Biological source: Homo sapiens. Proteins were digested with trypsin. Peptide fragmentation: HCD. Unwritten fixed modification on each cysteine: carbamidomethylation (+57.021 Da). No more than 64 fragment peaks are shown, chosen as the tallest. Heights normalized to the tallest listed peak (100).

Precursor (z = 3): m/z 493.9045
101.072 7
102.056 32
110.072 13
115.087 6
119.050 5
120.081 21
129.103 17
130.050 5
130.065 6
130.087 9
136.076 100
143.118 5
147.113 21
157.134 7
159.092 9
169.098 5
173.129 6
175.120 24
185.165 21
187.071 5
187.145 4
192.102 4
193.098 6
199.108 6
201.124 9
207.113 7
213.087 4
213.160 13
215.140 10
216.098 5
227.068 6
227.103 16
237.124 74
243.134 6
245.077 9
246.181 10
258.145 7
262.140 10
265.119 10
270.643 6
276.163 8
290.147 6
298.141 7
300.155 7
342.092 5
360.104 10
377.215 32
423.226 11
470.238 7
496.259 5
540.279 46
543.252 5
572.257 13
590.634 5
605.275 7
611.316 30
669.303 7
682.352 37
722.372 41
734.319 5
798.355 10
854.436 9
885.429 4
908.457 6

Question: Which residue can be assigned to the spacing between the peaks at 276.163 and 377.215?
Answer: The residue mass of threonine (T) is 101.048, which matches the gap of 101.052.

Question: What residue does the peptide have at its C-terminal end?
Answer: Arginine (R)

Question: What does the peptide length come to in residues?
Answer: It contains 13 residues.

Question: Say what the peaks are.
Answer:
| m/z | ion |
|---|---|
| 175.12 | y1 +R |
| 276.16 | y2 +T |
| 377.22 | y3 +T |
| 540.28 | y4 +Y |
| 270.64 | y4(2+) |
| 611.32 | y5 +A |
| 682.35 | y6 +A |
| 908.46 | y8 +PE |
| 213.16 | b2 +VL |
| 572.26 | b5 +EDD |
| 798.36 | b7 +PE |
| 185.17 | a2 |
| 199.11 | internal-PE-28 |
| 213.09 | internal-DP |
| 215.14 | internal-LE-28 |
| 227.07 | internal-ED-18 |
| 227.10 | internal-PE |
| 237.12 | internal-YT-28 |
| 243.13 | internal-LE |
| 245.08 | internal-ED |
| 265.12 | internal-YT |
| 298.14 | internal-PEA |
| 342.09 | internal-EDD-18 |
| 360.10 | internal-EDD |
| 102.06 | immonium E |
| 136.08 | immonium Y |

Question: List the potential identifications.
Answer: VLEDDPEAAYTTR
Match confidence: 0.99
Alternatives: -

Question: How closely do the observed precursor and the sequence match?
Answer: The computed m/z is 493.9036; the error is therefore +1.9 ppm.

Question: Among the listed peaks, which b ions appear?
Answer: b2, b5 and b7.

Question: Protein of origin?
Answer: Ephrin type-A receptor 3 (EPHA3, P29320), residues 770 to 782 (shared; other genes: 2).